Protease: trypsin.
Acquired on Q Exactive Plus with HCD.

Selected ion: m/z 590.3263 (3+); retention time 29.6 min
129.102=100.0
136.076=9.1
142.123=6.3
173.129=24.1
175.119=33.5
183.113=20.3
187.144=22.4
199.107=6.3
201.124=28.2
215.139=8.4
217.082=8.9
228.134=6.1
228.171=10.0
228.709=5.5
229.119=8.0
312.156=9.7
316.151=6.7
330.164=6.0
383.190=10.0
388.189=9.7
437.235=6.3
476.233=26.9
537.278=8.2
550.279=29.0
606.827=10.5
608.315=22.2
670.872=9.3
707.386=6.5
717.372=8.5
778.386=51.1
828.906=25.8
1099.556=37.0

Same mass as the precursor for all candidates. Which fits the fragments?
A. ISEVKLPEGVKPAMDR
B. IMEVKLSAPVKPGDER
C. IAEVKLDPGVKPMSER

ISEVKLPEGVKPAMDR, labeled A.

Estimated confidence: almost certain, 99%
Peaks accounted for: 173.13 = a2 | 175.12 = y1 | 183.11 = b2-H2O | 201.12 = b2 | 312.16 = b3-H2O | 316.15 = internal-SEV | 330.16 = b3 | 383.19 = internal-PEGV | 437.24 = y8^2+ | 550.28 = y10^2+ | 606.83 = y11^2+ | 670.87 = y12^2+ | 717.37 = y6 | 1099.56 = y10